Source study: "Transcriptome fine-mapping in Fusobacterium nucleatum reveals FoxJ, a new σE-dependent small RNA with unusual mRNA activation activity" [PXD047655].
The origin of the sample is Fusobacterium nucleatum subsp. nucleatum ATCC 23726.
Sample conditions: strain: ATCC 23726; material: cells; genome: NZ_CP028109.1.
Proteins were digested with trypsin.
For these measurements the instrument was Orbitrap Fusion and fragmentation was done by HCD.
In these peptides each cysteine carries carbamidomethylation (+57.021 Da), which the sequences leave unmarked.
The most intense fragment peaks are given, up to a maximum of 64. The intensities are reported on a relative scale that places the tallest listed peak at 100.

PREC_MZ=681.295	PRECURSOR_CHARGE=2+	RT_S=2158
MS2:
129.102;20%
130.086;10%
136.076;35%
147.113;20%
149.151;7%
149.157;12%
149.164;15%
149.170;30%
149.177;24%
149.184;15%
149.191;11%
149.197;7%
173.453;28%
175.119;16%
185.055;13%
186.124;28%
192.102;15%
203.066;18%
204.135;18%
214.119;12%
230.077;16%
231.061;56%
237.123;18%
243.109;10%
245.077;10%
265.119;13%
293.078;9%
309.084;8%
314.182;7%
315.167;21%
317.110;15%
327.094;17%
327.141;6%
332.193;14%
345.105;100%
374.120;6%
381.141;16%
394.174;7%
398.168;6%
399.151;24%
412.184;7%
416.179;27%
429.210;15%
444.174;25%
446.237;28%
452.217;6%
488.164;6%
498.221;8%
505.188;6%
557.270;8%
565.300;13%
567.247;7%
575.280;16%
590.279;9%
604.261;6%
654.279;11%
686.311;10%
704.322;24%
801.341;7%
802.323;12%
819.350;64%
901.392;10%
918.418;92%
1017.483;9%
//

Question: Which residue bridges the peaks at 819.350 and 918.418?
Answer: gap=99.068; residue=valine (V); residue mass=99.068

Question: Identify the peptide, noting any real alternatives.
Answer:
- DDNVVDEENQGK, 99%

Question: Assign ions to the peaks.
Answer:
| m/z | ion |
|---|---|
| 129.102 | y1-H2O |
| 130.086 | y1-NH3 |
| 147.113 | y1 |
| 186.124 | y2-H2O |
| 203.066 | a2 |
| 204.135 | y2 |
| 214.119 | int NV |
| 230.077 | int DN |
| 231.061 | b2 |
| 243.109 | int NQ |
| 245.077 | int DE |
| 314.182 | y3-H2O |
| 315.167 | y3-NH3 |
| 317.110 | a3 |
| 327.094 | b3-H2O |
| 332.193 | y3 |
| 345.105 | b3 |
| 374.120 | int DEE |
| 416.179 | a4 |
| 429.210 | y4-NH3 |
| 444.174 | b4 |
| 446.237 | y4 |
| 488.164 | int DEEN |
| 557.270 | y5-H2O |
| 575.280 | y5 |
| 686.311 | y6-H2O |
| 704.322 | y6 |
| 801.341 | y7-H2O |
| 802.323 | y7-NH3 |
| 819.350 | y7 |
| 901.392 | y8-NH3 |
| 918.418 | y8 |
| 1017.483 | y9 |

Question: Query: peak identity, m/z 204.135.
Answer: The annotation at m/z 204.135 is y2, which stands for the last 2 residues (GK), charge 1+.

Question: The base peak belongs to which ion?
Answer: mz=345.105; ion=b3; description=the first 3 residues (DDN), charge 1+

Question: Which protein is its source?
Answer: Chloride transporter, ClC family (HMPREF0397_2004, D5RFL9), residues 434 to 445.